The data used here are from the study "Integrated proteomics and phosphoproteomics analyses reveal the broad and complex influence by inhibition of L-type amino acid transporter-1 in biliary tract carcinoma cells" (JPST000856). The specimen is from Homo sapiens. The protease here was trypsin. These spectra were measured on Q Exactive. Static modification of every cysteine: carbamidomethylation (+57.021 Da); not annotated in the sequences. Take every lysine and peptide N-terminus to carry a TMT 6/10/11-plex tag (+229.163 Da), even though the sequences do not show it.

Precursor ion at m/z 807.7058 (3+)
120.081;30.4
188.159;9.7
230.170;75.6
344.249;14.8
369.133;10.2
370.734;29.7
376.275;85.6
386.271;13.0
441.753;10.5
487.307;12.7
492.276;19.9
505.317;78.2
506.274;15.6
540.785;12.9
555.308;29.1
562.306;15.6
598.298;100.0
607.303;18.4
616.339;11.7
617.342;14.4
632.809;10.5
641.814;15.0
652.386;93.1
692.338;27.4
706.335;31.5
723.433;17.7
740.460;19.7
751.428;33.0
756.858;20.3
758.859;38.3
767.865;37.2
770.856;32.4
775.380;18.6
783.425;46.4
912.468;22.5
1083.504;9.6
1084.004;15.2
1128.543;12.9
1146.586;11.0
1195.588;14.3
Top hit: REGPVGGES[Phospho]DSEEMFEK
Match confidence: 99%
Mods: phosphorylation on S9
Chemical formula: C93[13C]8H160N23[15N]2O39PS
Theoretical neutral mass: 2420.0973 Da
Precursor error: -0.7 ppm
Share of listed intensity explained: 67%
Cleavages seen: 9 of 16
Order not shown by the fragments: E2-G7, S9-D10, S11-E12
Fragment annotation: 376.275 [y1] | 505.317 [y2] | 652.386 [y3] | 783.425 [y4] | 912.468 [y5] | 1128.543 [y7] | 386.271 [b1] | 441.753 [b7++] | 506.274 [b8++] | 487.307 [y2-H2O] | 555.308 [b3-NH3] | 751.428 [b5-NH3] | 540.785 [b9-H3PO4++] | 1195.588 [b10-H3PO4] | 598.298 [b10-H3PO4++] | 641.814 [b11-H3PO4++] | 706.335 [b12-H3PO4++] | 770.856 [b13-H3PO4++] | 120.081 [imm(F)] | 230.170 [cleaved tag]